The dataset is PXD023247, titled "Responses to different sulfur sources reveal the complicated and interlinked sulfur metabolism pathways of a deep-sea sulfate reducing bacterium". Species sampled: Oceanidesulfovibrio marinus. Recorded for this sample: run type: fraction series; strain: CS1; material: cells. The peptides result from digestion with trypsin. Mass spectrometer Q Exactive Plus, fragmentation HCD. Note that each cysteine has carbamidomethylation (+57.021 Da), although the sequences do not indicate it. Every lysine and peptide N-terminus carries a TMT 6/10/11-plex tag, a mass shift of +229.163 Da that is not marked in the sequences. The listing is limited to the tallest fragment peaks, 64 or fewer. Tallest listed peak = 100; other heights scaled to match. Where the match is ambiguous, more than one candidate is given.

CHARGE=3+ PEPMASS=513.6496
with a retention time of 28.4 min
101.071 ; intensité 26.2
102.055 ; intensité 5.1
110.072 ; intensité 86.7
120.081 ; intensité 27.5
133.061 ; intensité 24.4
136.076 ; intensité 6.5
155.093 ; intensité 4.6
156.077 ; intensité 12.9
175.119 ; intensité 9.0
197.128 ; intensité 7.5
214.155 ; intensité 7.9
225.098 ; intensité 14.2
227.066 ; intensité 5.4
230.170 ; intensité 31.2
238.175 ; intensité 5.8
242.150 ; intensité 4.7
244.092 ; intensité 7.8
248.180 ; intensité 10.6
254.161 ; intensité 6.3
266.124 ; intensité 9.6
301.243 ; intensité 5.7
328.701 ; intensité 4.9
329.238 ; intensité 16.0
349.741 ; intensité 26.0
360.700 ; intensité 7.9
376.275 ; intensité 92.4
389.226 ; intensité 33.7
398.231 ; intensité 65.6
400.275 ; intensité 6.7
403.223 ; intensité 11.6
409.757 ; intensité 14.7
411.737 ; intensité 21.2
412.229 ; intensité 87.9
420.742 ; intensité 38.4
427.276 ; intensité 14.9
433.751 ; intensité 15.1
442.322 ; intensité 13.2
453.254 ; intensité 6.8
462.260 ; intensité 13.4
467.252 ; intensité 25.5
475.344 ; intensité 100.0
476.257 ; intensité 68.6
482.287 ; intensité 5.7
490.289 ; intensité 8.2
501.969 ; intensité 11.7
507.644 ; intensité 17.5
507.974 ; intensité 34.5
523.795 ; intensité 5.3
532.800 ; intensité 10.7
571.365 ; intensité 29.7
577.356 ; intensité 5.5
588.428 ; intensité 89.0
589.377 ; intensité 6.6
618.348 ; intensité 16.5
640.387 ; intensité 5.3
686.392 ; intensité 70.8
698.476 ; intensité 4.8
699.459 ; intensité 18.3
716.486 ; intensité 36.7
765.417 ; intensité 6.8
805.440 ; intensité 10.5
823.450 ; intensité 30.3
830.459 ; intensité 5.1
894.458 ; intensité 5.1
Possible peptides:
1) VLEN[+0.9840]HQLVK (prob. 0.99)
Mass error: +2.3 ppm
Matched intensity: 68%
Peak annotations:
y2: 475.344
y1: 376.275
y3: 588.428
b5++: 412.229
imm. H: 110.072
b4: 686.392
b6++: 476.257
y4: 716.486
parent-NH3+++: 507.974
whole tag: 230.170
b5: 823.450
b3: 571.365
imm. Q: 101.071
b6-H2O++: 467.252
y4-NH3: 699.459
parent-H2O+++: 507.644
b1: 329.238
y5++: 427.276
b2: 442.322
b5-H2O++: 403.223
b7++: 532.800
b5-H2O: 805.440
int. HQ: 266.124
int. QL-CO: 214.155
y2++: 238.175
a1: 301.243
b7-H2O++: 523.795
imm. E: 102.055
y4-H2O: 698.476
int. QL: 242.150